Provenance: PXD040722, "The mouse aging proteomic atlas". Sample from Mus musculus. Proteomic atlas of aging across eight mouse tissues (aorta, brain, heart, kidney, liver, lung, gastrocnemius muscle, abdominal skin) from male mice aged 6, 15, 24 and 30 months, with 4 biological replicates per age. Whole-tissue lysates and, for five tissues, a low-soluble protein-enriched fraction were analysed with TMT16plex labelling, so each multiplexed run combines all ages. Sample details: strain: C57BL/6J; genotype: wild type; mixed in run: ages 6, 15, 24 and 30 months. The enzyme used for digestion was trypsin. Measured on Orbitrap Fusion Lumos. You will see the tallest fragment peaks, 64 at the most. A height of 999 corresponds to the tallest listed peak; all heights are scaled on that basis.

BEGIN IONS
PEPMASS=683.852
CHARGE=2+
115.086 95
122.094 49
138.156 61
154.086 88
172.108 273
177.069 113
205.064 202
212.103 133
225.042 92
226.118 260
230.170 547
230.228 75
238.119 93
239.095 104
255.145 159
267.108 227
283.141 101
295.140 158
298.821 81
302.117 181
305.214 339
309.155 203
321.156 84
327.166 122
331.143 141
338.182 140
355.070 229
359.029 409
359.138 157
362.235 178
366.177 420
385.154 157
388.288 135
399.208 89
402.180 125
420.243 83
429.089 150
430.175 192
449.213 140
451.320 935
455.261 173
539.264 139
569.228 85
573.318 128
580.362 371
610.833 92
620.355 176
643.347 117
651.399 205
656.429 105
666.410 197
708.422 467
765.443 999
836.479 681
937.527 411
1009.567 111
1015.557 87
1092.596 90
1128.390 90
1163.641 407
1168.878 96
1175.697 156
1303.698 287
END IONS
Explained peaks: y1 +K[+304.2071] (451.320), y2 +E (580.362), y3 +A (651.399), y4 +G (708.422), y5 +G (765.443), y6 +A (836.479), y7 +T (937.527), b2 +M[+15.9949]G (205.064), b3 +P (302.117), b4 +G (359.138), b5 +A (430.175), b3-CH4SO (238.119), b4-CH4SO (295.140), b5-CH4SO (366.177), a2 (177.069), a4 (331.143), a5 (402.180), int. GPG (212.103), int. PGA (226.118), int. GPGA (283.141), int. PGAT (327.166), tag ion (305.214)
Top hit: M[+15.9949]GPGATAGGAEK[+304.2071]
Confidence: 85%
Alternatives: MGP[+15.9949]GATAGGAEK[+304.2071], probability 10%
Too few site-determining ions to place the modification firmly.
Modified residues: oxidation on M1 and a TMTpro tag on K12
Molecular formula: C50[13C]7H96N14[15N]2O20S
Cleavages seen: 10 of 11
Taxon: Mus musculus
Measured neutral mass: 1365.689 Da
Residues the ladder does not order: M1-G2